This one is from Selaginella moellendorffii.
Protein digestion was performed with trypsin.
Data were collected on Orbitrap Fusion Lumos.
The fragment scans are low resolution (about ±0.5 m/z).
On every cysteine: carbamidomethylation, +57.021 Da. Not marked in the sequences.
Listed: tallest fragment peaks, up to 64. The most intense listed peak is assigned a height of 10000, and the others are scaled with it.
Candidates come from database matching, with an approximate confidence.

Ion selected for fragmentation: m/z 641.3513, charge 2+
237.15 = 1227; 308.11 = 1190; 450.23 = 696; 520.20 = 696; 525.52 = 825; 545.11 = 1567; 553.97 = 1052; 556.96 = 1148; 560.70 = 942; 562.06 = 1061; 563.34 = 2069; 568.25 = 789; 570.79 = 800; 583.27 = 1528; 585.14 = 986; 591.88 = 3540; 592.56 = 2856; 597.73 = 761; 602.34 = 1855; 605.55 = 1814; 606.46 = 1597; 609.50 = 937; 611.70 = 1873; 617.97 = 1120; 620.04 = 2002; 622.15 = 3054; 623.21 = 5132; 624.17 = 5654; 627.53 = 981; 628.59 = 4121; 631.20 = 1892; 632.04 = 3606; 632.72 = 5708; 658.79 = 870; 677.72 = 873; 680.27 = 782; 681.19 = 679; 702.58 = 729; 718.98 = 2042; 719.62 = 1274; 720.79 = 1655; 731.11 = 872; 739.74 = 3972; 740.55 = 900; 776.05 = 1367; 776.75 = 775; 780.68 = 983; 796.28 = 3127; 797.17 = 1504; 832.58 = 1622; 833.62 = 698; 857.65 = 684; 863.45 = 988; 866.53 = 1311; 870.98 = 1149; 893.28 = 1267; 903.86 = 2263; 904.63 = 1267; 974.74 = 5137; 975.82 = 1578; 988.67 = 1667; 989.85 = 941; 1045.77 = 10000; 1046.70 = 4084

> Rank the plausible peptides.
1. VHAAALNPVDFK: 0.99

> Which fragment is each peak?
y5+ 605.55 | y6+ 719.62 | y7+ 832.58 | y8+ 903.86 | y9+ 974.74 | y10+ 1045.77 | y11++ 591.88 | b2+ 237.15 | b5+ 450.23 | b6+ 563.34 | b7+ 677.72 | b10+ 988.67 | y6-NH3+ 702.58 | parent-H2O++ 632.72 | y7+ iso1 833.62 | y9+ iso1 975.82 | b10+ iso1 989.85 | y10+ iso1 1046.70

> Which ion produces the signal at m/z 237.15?
m/z 237.15 corresponds to b2+, i.e. the first 2 residues (VH), charge 1+.